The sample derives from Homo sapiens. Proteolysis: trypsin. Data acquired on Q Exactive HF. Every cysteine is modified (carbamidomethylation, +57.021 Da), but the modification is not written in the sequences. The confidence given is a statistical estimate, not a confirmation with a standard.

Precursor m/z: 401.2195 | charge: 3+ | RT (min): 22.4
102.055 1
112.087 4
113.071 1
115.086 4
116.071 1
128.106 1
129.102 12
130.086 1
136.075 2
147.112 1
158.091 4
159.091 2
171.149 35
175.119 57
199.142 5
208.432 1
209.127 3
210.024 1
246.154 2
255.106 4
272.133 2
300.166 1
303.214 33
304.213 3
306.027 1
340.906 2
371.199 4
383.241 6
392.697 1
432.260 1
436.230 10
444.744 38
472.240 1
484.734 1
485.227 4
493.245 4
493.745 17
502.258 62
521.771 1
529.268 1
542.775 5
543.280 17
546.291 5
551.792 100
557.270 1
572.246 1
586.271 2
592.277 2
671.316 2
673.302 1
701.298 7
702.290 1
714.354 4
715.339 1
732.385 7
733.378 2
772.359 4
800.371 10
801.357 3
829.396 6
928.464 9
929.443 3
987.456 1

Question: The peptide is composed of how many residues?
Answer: It contains 9 residues.

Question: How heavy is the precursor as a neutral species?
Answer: The m/z less the proton mass (1.00728), all multiplied by 3, is 1200.637 Da.

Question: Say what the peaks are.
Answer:
- y1 +R, 175.119
- y2 +K, 303.214
- y3 +E, 432.260
- y5 +WN, 732.385
- y6++ +R, 444.744
- y7++ +D, 502.258
- y8++ +V, 551.792
- b2 +VV, 199.142
- y1-NH3, 158.091
- y4-NH3, 529.268
- y6-NH3++, 436.230
- y7-NH3++, 493.745
- y8-NH3++, 543.280
- a2, 171.149
- int. RWNE, 586.271
- E immonium, 102.055
- R-NH3 immonium, 112.087
- W immonium, 159.091

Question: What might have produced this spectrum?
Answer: VVDRWNEKR (99%)

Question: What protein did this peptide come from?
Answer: Large ribosomal subunit protein mL51 (MRPL51, Q4U2R6), residues 43 to 51.

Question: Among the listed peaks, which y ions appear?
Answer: y1, y2, y3, y5, y6, y7 and y8.

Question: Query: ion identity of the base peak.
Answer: m/z 551.792 is y8++: the last 8 residues (VDRWNEKR), charge 2+.

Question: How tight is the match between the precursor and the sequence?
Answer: Since the calculated m/z is 401.2194, the error works out to +0.3 ppm.